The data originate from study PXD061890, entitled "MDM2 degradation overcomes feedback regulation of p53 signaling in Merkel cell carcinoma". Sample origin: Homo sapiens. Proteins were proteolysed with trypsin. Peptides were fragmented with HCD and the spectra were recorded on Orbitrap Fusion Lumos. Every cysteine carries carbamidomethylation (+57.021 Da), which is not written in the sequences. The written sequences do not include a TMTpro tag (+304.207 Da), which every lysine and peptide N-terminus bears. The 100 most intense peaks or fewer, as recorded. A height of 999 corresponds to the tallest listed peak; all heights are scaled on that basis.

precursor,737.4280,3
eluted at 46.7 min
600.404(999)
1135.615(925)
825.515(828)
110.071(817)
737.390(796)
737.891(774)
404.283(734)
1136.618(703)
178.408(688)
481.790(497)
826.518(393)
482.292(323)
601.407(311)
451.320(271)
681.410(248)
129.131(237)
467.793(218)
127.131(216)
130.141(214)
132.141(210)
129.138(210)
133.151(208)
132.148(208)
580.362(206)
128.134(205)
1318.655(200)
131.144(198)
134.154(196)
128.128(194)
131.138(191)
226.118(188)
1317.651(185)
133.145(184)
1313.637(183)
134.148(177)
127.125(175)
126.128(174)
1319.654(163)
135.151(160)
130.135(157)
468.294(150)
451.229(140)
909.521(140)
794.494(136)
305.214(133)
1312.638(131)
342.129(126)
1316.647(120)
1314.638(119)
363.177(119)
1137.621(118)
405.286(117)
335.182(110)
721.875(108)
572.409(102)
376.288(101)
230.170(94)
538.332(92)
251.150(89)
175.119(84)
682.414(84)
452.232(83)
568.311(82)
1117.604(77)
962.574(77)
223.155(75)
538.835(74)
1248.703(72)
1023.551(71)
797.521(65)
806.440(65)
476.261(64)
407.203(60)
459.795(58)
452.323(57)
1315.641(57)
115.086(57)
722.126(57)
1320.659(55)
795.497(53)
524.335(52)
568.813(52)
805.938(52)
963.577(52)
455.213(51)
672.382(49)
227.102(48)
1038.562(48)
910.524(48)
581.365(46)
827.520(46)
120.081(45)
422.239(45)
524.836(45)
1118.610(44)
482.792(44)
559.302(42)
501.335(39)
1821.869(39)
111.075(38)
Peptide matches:
  VPVPQHLPEDLTEK (prob. 0.99)
PTMs: only the fixed ones
Molecular formula: C88[13C]14H166N20[15N]4O29
Monoisotopic mass: 2209.2604 Da
Matched intensity: 74%
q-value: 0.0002
Taxon: Homo sapiens
Observed mass: 2209.262 Da
Order not shown by the fragments: P4-Q5
Fragment annotation:
- imm(H), 110.071
- imm(H) M+1, 111.075
- tag reporter, 126.128
- tag reporter, 127.125
- tag reporter, 127.131
- tag reporter, 128.128
- tag reporter, 128.134
- tag reporter, 129.131
- tag reporter, 129.138
- tag reporter, 130.135
- tag reporter, 130.141
- tag reporter, 131.138
- tag reporter, 131.144
- tag reporter, 132.141
- tag reporter, 132.148
- tag reporter, 133.145
- tag reporter, 133.151
- tag reporter, 134.148
- tag reporter, 134.154
- tag reporter, 135.151
- internal-HL-CO, 223.155
- internal-PQ, 226.118
- internal-PE, 227.102
- internal-HL, 251.150
- intact tag, 305.214
- internal-PED, 342.129
- internal-PQH, 363.177
- a1, 376.288
- b1, 404.283
- b1 M+1, 405.286
- internal-PVPQ, 422.239
- y1, 451.320
- y1 M+1, 452.323
- internal-LPED, 455.213
- internal-PQHL, 476.261
- b6^2, 481.790
- b6^2 M+1, 482.292
- b6^2 M+2, 482.792
- b2, 501.335
- b7^2, 538.332
- b7^2 M+1, 538.835
- y7-H2O^2, 559.302
- y7^2, 568.311
- y7^2 M+1, 568.813
- a3, 572.409
- y2, 580.362
- y2 M+1, 581.365
- b3, 600.404
- b3 M+1, 601.407
- internal-PVPQHL, 672.382
- y3, 681.410
- y3 M+1, 682.414
- y4, 794.494
- y4 M+1, 795.497
- a5, 797.521
- y11^2, 805.938
- y11^2 M+1, 806.440
- b5, 825.515
- b5 M+1, 826.518
- b5 M+2, 827.520
- y5, 909.521
- y5 M+1, 910.524
- b6, 962.574
- b6 M+1, 963.577
- y6, 1038.562
- y7-H2O, 1117.604
- y7-H2O M+1, 1118.610
- y7, 1135.615
- y7 M+1, 1136.618
- y7 M+2, 1137.621
- y8, 1248.703